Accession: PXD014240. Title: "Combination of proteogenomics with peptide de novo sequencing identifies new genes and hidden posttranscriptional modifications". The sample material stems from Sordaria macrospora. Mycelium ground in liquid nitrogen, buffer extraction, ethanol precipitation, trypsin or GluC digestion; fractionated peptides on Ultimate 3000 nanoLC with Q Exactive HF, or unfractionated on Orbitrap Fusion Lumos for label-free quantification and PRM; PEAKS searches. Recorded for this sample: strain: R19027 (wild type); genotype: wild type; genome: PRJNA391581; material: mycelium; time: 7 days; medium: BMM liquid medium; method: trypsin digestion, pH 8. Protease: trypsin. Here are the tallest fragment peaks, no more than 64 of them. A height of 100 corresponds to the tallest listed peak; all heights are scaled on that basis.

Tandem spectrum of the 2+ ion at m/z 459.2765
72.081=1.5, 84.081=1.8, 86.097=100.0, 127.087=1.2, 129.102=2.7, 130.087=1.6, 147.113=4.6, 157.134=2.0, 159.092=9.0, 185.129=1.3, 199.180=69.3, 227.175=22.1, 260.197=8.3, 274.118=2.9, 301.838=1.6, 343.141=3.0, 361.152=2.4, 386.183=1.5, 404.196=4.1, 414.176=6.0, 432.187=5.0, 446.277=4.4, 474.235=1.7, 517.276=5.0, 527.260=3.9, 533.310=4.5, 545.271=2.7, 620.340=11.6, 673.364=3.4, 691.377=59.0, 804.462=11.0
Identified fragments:
- y1, 147.11
- y2, 260.20
- y3, 446.28
- y4, 533.31
- y5, 620.34
- y6, 691.38
- y7, 804.46
- b2, 227.18
- y1-H2O, 129.10
- y1-NH3, 130.09
- y6-H2O, 673.36
- a2, 199.18
- int. LA-CO, 157.13
- int. LA, 185.13
- int. SW, 274.12
- int. SSW-H2O, 343.14
- int. SSW, 361.15
- int. ASSW, 432.19
- int. SSWL, 474.24
- imm K-NH3, 84.08
- imm L/I, 86.10
- imm W, 159.09
Proposed peptide: LLASSWLK
Probability: 0.99
Also possible: none
Mods: none; Chemical formula: C44H72N10O11; Share of listed intensity explained: 92%; Cleavages seen: 7 of 7; Organism: Sordaria macrospora; Measured neutral mass: 916.538 Da